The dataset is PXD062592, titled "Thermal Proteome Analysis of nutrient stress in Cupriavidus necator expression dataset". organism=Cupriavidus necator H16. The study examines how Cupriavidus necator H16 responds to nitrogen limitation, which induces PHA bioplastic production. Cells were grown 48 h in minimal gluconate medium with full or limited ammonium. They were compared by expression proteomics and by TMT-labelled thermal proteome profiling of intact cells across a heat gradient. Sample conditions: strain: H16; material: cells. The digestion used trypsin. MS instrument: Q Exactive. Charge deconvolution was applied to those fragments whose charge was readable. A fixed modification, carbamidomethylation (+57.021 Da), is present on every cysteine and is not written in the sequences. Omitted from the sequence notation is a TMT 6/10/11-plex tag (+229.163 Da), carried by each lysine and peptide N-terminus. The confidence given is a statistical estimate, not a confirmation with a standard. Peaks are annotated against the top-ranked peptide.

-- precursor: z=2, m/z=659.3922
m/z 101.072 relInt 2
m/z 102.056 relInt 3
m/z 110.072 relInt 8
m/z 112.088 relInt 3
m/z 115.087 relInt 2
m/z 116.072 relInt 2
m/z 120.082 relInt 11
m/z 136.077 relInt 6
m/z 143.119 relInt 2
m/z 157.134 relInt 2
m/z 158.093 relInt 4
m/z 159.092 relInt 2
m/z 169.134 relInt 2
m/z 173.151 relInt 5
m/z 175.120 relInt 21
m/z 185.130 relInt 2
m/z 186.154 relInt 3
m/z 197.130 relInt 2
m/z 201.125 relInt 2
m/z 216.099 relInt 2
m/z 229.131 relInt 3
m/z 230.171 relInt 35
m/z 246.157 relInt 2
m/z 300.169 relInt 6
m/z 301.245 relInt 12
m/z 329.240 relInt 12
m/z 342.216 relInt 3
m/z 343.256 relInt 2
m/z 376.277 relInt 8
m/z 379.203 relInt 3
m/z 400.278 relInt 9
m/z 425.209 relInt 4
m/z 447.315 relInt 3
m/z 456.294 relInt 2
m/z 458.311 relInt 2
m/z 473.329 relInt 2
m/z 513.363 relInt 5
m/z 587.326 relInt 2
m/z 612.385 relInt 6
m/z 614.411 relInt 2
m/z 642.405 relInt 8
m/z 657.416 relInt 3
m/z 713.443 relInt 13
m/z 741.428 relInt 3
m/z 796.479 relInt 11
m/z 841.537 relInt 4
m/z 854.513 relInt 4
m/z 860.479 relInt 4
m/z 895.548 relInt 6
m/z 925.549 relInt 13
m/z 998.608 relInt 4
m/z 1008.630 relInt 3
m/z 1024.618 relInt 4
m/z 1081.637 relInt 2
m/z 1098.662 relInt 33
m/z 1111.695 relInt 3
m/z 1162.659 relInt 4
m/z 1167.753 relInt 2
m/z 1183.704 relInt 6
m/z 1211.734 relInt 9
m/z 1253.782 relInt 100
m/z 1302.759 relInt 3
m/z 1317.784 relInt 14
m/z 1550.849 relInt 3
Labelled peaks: y1 +R = 175.120 | y2 +A = 246.157 | y4 +VL = 458.311 | b1 +V = 329.240 | b2 +A = 400.278 | b3 +L = 513.363 | b4 +E = 642.405 | b5 +A = 713.443 | b6 +M(+15.99) = 860.479 | y1-NH3 = 158.093 | y2-NH3 = 229.131 | y3-NH3 = 342.216 | y6-CH4SO = 612.385 | y7-CH4SO = 741.428 | y8-CH4SO = 854.513 | y9-CH4SO = 925.549 | b6-CH4SO = 796.479 | b7-CH4SO = 895.548 | b8-CH4SO = 1008.630 | a1 = 301.245 | a4 = 614.411 | prec = 1317.784 | imm(E) = 102.056 | imm(R-NH3) = 112.088 | whole tag = 230.171
Assignment: VALEAM(+15.99)VLAR (confidence 0.99)
PTMs: oxidation on M6
Precursor mass error: +0.7 ppm
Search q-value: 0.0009
Neutral mass: 1316.770 Da
Residues the ladder does not order: V7-L8